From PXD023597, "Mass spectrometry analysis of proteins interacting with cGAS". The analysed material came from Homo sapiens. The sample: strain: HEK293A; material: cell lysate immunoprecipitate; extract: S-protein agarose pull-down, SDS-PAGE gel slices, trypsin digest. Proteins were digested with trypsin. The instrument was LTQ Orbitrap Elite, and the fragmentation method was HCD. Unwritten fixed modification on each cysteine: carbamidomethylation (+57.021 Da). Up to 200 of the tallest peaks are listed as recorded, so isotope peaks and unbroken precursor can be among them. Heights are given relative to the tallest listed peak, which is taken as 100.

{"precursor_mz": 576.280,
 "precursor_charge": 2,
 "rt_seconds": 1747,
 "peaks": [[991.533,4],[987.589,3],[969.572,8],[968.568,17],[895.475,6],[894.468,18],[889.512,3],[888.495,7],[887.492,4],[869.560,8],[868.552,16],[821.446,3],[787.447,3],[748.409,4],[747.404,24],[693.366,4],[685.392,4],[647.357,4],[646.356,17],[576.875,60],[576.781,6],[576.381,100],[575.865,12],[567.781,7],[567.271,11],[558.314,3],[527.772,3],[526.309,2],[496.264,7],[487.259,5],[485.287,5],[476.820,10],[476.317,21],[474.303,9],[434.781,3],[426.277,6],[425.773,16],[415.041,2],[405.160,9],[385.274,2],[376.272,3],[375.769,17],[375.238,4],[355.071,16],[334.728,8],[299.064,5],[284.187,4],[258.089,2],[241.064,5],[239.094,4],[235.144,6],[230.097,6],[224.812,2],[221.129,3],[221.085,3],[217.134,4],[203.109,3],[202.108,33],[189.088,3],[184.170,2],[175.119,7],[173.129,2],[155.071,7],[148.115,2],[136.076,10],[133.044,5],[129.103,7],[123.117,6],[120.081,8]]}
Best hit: CPFTGN[Deamidated]VSIR (high)
Monoisotopic mass: 1150.5441 Da
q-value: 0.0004
Protein match: Small ribosomal subunit protein uS17 (RPS11, P62280)
Residues the ladder does not order: G5-N6, S8-I9
Fragment ions:
ion	m/z
immonium F	120.081
a1	133.044
y1	175.119
a2	230.097
b2	258.089
y3	375.238
b3	405.160
y4	474.303
y9-H2O++	487.259
y9++	496.264
parent-H2O++	567.271
y6	646.356
y6 isotope	647.357
y7	747.404
y7 isotope	748.409
y8	894.468
y8 isotope	895.475
y9	991.533